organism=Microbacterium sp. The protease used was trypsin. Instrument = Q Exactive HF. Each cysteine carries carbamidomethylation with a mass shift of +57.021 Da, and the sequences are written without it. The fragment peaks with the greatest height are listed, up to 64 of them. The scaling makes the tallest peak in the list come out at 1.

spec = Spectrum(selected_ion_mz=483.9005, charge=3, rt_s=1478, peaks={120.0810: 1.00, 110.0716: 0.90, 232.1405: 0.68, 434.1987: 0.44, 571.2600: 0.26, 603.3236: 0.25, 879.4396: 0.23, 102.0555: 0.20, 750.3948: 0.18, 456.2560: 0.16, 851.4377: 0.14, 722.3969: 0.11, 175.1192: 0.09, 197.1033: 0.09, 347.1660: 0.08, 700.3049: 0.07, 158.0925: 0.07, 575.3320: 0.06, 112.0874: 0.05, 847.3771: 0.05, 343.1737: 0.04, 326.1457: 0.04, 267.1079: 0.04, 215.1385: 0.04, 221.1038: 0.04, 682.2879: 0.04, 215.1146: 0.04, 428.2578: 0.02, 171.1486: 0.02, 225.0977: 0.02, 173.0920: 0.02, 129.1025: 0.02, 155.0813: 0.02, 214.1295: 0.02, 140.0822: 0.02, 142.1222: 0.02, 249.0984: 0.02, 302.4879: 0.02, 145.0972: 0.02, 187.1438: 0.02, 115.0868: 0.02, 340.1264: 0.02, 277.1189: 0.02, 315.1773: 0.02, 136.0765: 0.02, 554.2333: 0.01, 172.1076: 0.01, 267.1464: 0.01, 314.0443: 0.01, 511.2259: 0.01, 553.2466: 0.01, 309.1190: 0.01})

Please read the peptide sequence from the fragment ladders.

Precursor (3+) at m/z 483.9005: neutral mass 1448.680 Da.

y series, read from the C-terminus, beginning at water plus a proton (19.018):
y1 175.1192: +156.1014 = R
y2 232.1405: +57.0213 = G
y3 347.1660: +115.0255 = D
y4 434.1987: +87.0327 = S
y5 571.2600: +137.0613 = H
y6 700.3049: +129.0449 = E
y7 847.3771: +147.0722 = F
From the last y ion to the intact peptide (MH+): 602.31 = an unassigned stretch

b ladder from the N-terminus, baseline proton = 1.007:
b2 214.1295: +213.1222 = perhaps G + R, or N + V (order unknown)
b3 343.1737: +129.0442 = E
b4 456.2560: +113.0823 = L/I
b5 603.3236: +147.0676 = F
b6 750.3948: +147.0712 = F
b7 879.4396: +129.0448 = E

From these steps alone: [213.1222]ELFFEHSDGR. L = Leu or Ile.

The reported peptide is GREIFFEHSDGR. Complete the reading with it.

GR weighs 213.123, for the gap of 213.1222.
Calculated mass 1448.680 Da; observed 1448.680 Da.

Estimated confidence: 99%
Fragment ions: [(175.12, "y1"), (232.14, "y2"), (347.17, "y3"), (434.20, "y4"), (571.26, "y5"), (700.30, "y6"), (847.38, "y7"), (214.13, "b2"), (343.17, "b3"), (456.26, "b4"), (603.32, "b5"), (750.39, "b6"), (879.44, "b7"), (158.09, "y1-NH3"), (215.11, "y2-NH3"), (553.25, "y5-H2O"), (554.23, "y5-NH3"), (682.29, "y6-H2O"), (197.10, "b2-NH3"), (326.15, "b3-NH3"), (315.18, "a3"), (575.33, "a5"), (722.40, "a6"), (851.44, "a7"), (225.10, "internal-HS"), (249.10, "internal-EH-H2O"), (267.11, "internal-EH"), (277.12, "internal-FE"), (340.13, "internal-HSD"), (102.06, "imm. E"), (110.07, "imm. H"), (112.09, "imm. R-NH3"), (120.08, "imm. F")]